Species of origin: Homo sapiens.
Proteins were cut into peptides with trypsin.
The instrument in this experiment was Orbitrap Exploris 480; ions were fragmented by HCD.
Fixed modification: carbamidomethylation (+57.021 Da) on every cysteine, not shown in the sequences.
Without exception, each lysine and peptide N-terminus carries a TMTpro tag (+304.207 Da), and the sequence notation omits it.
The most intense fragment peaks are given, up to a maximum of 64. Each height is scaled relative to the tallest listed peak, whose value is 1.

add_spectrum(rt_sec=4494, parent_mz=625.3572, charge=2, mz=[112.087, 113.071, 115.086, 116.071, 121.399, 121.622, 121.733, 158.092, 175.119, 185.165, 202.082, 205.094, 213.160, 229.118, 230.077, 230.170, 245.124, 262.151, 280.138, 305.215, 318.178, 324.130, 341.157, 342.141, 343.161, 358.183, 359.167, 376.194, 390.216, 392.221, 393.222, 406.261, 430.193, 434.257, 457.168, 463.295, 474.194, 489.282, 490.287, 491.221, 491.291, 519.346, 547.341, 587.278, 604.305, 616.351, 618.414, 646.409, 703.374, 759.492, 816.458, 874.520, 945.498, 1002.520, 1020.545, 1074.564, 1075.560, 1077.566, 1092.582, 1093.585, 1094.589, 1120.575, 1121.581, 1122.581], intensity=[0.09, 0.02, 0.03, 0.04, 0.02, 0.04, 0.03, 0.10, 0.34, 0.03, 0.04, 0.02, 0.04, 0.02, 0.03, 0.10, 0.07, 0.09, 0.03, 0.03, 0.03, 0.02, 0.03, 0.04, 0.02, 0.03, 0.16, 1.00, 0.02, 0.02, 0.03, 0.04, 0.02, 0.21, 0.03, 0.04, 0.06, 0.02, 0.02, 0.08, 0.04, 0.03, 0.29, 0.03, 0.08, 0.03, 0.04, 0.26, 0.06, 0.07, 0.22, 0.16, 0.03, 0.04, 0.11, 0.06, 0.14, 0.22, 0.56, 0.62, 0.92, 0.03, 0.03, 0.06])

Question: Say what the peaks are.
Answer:
112.087 → imm. R-NH3
158.092 → y1-NH3
175.119 → y1
185.165 → internal LV-CO
202.082 → internal NS
213.160 → internal LV
229.118 → internal LD
230.077 → internal DN
245.124 → y2-NH3
262.151 → y2
305.215 → cleaved tag
343.161 → internal LDN
358.183 → y3-H2O
359.167 → y3-NH3
376.194 → y3
406.261 → a1
430.193 → internal LDNS
434.257 → b1
474.194 → y4-NH3
491.221 → y4
519.346 → a2
547.341 → b2
587.278 → y5-NH3
604.305 → y5
616.351 → p-H2O++
618.414 → a3
646.409 → b3
703.374 → y6
759.492 → b4
816.458 → y7
874.520 → b5

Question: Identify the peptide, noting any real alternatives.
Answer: {"ELVLDNSR": "high"}

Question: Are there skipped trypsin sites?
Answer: None present.